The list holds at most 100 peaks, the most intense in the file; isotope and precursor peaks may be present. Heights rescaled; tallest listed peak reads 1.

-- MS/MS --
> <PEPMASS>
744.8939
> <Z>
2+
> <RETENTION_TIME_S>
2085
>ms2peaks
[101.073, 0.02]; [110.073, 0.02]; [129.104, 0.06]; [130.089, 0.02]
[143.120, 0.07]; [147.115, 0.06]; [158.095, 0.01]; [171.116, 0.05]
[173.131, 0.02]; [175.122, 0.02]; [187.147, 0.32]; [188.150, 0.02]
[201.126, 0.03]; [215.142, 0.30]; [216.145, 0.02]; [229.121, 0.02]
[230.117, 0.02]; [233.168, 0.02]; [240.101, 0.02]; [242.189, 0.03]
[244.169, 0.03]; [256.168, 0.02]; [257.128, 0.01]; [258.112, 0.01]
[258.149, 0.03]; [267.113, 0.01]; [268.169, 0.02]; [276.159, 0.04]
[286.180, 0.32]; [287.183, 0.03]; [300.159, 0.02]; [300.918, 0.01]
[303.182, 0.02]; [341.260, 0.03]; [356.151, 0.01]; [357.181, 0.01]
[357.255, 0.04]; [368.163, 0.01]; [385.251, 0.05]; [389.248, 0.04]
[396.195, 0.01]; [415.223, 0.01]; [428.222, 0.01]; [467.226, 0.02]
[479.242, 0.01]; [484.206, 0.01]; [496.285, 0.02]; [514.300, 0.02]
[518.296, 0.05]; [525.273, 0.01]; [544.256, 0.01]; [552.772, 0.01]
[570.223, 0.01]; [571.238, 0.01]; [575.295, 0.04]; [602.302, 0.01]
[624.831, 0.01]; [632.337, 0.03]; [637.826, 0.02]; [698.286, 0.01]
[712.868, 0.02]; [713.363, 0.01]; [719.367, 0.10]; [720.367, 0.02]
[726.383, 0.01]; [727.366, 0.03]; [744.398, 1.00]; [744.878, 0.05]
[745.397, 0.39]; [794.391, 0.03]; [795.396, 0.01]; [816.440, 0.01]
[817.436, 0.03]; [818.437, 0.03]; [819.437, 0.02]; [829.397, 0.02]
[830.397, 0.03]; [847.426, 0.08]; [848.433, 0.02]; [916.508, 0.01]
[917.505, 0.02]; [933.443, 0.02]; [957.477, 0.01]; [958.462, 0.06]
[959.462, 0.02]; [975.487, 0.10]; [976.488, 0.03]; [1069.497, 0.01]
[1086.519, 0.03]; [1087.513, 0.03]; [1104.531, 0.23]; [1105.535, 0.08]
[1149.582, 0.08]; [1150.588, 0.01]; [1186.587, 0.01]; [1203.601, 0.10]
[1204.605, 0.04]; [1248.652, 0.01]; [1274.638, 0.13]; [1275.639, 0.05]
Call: TLAVEQQSNEIEK
Match confidence: confident
Modified residues: none; Monoisotopic mass: 1487.7468 Da; Precursor error: +17.8 ppm; Intensity explained: 55%; Bonds covered: 10 of 12; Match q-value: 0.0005; Protein: Coproporphyrin III ferrochelatase (cpfC, A0A7Z8CZZ4); Species: Carnobacterium divergens
Interpreted peaks: 187.147 a2 | 286.180 b3 | 215.142 b2 | 1104.531 y9 | 1274.638 y11 | 719.367 y6 | 975.487 y8 | 1203.601 y10 | 1105.535 y9 iso1 | 847.426 y7 | 143.120 AV-28 internal | 958.462 y8-17 | 129.104 y1-18 | 147.115 y1 | 1275.639 y11 iso1 | 385.251 b4 | 171.116 AV internal | 276.159 y2 | 357.255 a4 | 389.248 y3 | 1204.605 y10 iso1 | 830.397 y7-17 | 632.337 y5 | 976.488 y8 iso1 | 258.149 y2-18 | 1086.519 y9-18 | 1087.513 y9-18 iso1 | 201.126 VE-28 internal | 287.183 b3 iso1 | 101.073 imm. Q | 848.433 y7 iso1 | 216.145 b2 iso1 | 720.367 y6 iso1 | 188.150 a2 iso1 | 229.121 VE internal | 300.159 AVE internal | 240.101 EQ-18 internal | 496.285 b5-18 | 230.117 EQ-28 internal | 959.462 y8-17 iso1 | 637.826 y11^2 | 268.169 b3-18 | 130.089 y1-17 | 258.112 EQ internal | 602.302 y10^2 | 957.477 y8-18 | 552.772 y9^2 | 257.128 QQ internal | 428.222 AVEQ internal | 357.181 VEQ internal | 479.242 y8-18^2 | 544.256 y9-17^2

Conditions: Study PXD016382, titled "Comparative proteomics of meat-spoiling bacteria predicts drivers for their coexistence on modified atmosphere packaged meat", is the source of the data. Sample conditions: material: bacterial cells; medium: meat simulation medium; time: exponential growth phase. Peptides were generated by digestion with trypsin. Measured on Q Exactive HF-X (HCD).